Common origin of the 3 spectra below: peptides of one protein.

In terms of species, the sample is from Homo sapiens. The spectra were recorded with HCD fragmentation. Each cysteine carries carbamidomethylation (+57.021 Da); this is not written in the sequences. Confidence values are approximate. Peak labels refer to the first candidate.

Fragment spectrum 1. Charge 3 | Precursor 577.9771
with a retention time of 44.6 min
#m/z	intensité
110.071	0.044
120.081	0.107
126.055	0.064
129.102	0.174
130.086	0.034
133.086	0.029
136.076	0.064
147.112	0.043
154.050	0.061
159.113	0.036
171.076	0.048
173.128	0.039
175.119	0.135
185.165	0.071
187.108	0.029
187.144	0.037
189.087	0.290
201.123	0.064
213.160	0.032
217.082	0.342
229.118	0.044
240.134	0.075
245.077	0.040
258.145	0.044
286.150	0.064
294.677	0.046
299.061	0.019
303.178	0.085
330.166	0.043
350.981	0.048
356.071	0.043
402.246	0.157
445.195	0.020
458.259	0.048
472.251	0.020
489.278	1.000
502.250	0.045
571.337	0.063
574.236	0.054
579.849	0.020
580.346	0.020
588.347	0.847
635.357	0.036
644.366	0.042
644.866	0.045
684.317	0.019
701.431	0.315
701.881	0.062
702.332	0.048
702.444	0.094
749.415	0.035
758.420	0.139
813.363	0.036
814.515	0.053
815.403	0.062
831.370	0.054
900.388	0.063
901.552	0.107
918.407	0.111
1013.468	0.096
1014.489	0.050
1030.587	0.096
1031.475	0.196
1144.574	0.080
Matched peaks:
mz,ion
489.278,y4
588.347,y5
217.082,b2
701.431,y6
189.087,a2
402.246,y3
758.420,y13^2+
175.119,y1
918.407,b8
901.552,y8
1030.587,y9
303.178,y2
1144.574,b10
240.134,internal EK-H2O
185.165,internal LV-CO
201.123,internal SL
286.150,y2-NH3
571.337,y10-NH3^2+
900.388,b8-H2O
701.881,y12^2+
831.370,b7
574.236,b5
814.515,y7
702.332,b6
458.259,internal KESL
294.677,y5^2+
644.866,y11^2+ isotope
258.145,internal EK
229.118,internal LD
330.166,b3
644.366,y11^2+
245.077,internal DE
173.128,internal SL-CO
159.113,internal VS-CO
635.357,y11-H2O^2+
813.363,b7-H2O
749.415,y13-H2O^2+
213.160,internal LV
187.108,internal VS
472.251,y4-NH3
580.346,y10^2+ isotope
445.195,b4
579.849,y10^2+
684.317,b6-H2O
Assignment: SELDEKESLLVSVQR (prob. 0.99)

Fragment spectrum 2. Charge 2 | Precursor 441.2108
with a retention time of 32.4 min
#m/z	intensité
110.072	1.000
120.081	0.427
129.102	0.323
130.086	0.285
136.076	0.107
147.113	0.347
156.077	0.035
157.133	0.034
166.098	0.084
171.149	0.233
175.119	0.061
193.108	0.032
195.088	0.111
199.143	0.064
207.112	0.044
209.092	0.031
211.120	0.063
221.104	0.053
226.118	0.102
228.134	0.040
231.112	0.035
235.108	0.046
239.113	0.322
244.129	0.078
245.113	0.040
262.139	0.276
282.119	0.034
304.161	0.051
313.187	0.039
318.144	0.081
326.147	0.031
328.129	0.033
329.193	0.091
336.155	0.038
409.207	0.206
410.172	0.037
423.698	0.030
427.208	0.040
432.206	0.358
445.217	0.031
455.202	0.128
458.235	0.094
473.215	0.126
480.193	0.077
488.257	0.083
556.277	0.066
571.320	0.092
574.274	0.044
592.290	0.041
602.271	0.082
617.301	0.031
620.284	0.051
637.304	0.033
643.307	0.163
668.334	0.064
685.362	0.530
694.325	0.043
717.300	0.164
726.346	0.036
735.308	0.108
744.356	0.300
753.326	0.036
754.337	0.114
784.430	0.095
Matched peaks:
mz,ion
110.072,imm(H)
120.081,imm(F)
432.206,prec-H2O^2+
147.113,y1
129.102,y1-H2O
239.113,b2
744.356,y6
130.086,y1-NH3
262.139,y2
409.207,y3
717.300,b6-H2O
643.307,y5
455.202,b4-H2O
473.215,b4
735.308,b6
602.271,b5-H2O
318.144,internal TSF-H2O
244.129,y2-H2O
556.277,y4
211.120,a2
221.104,b2-H2O
620.284,b5
235.108,internal SF
207.112,internal SF-CO
592.290,a5
245.113,y2-NH3
336.155,internal TSF
410.172,internal FFD
726.346,y6-H2O
326.147,b3
445.217,a4
Assignment: HTSFFDK (prob. 0.99)

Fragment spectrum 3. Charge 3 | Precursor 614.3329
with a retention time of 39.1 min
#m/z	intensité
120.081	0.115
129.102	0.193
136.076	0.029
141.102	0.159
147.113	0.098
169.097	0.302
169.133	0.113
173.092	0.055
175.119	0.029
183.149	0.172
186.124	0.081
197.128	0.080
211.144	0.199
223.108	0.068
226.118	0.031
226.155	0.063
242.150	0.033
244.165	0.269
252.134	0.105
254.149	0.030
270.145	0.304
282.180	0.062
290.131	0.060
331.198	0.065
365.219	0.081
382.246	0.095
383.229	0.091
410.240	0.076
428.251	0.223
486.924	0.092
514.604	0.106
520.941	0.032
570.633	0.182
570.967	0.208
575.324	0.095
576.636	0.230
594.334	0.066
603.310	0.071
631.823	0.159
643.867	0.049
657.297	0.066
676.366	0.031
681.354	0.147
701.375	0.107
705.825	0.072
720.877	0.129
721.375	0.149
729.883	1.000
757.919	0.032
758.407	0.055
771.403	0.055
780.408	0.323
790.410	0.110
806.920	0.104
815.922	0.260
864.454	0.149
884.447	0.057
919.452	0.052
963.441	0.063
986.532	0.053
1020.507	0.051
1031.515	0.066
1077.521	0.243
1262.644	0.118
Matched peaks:
mz,ion
729.883,y14^2+
780.408,y15^2+
270.145,internal PAT
169.097,internal PA
244.165,y2
815.922,y16^2+
1077.521,y10
576.636,y17^3+
428.251,y4
211.144,b2
129.102,y1-H2O
183.149,a2
141.102,internal PA-CO
631.823,y12^2+
864.454,y17^2+
721.375,y14-NH3^2+
681.354,y13^2+
720.877,y14-H2O^2+
1262.644,y12
120.081,imm(F)
169.133,internal PV-CO
790.410,y7
252.134,internal PAT-H2O
806.920,y16-H2O^2+
147.113,y1
575.324,y5
382.246,internal PVGK
383.229,b4
365.219,b4-H2O
186.124,internal GK
197.128,internal PV
410.240,y4-H2O
603.310,y11^2+
331.198,y3
226.155,y2-H2O
282.180,b3
771.403,y15-H2O^2+
173.092,internal AT
919.452,y8
1020.507,y9
676.366,y6
254.149,internal PVG
Assignment: LPATPVGKGTENTFPSPK (prob. 0.99)

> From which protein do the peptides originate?
Nuclear distribution protein nudE-like 1 (NDEL1, Q9GZM8).

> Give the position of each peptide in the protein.
SELDEKESLLVSVQR (155-169), LPATPVGKGTENTFPSPK (216-233), HTSFFDK (308-314).

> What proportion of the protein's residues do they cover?
40 of 345 amino acid residues (12%).